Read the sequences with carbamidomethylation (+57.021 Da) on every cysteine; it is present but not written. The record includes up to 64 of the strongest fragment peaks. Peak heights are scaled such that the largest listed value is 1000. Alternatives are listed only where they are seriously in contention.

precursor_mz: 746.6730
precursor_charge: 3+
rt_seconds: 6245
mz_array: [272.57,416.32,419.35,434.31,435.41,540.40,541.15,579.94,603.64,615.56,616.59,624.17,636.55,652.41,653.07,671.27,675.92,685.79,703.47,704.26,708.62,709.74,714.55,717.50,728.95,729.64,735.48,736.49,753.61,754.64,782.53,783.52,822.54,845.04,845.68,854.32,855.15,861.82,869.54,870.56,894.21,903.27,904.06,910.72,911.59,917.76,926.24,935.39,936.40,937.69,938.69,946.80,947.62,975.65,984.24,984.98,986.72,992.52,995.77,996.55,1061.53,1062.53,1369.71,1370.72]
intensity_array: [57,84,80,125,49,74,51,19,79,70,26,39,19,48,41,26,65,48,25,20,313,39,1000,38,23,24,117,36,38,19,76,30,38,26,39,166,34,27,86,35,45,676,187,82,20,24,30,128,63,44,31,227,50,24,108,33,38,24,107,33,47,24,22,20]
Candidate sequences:
* TFGGAPGFSLGS[Phospho]PLSS[Phospho]PVFPR, probability 98%
Mods: phosphorylation on S12 and phosphorylation on S16
Mass error: +0.6 ppm
Share of listed intensity explained: 56%
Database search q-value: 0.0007
Protein: Desmin (Des, P31001)
Neutral mass: 2236.997 Da
Peak assignments: 419.35 [y3] | 615.56 [y5] | 782.53 [y6] | 869.54 [y7] | 540.40 [y9^2+] | 652.41 [y11^2+] | 708.62 [y12^2+] | 903.27 [y16^2+] | 995.77 [y19^2+] | 434.31 [b5] | 735.48 [b8] | 822.54 [b9] | 992.52 [b11] | 1369.71 [b14] | 728.95 [b15^2+] | 910.72 [b18^2+] | 984.24 [b19^2+] | 603.64 [y11-98^2+] | 703.47 [y13-98^2+] | 946.80 [y19-98^2+] | 416.32 [b5-18] | 717.50 [b8-18] | 854.32 [y16-98^2+ or y15^2+] | 935.39 [b19-98^2+ or b10] | 616.59 [y5 isotope] | 736.49 [b8 isotope] | 783.52 [y6 isotope] | 870.56 [y7 isotope] | 1370.72 [b14 isotope]

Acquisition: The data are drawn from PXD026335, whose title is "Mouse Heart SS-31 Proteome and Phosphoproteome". The sample is from Mus musculus. The study asks how aging changes the heart proteome and phosphoproteome in mice, and whether the mitochondria-targeted peptide elamipretide (SS-31) reverses these changes. Hearts from young mice, old mice, and old mice treated with elamipretide for 8 weeks were analysed by label-free shotgun proteomics. Sample details: material: heart; extract: phosphopeptide enrichment (Fe-IMAC); method: LTQ Orbitrap Velos, CID ion trap MS/MS. Proteolysis was carried out with trypsin. Fragmentation: CID. Fragment masses are of low resolution, good to about 0.5 m/z.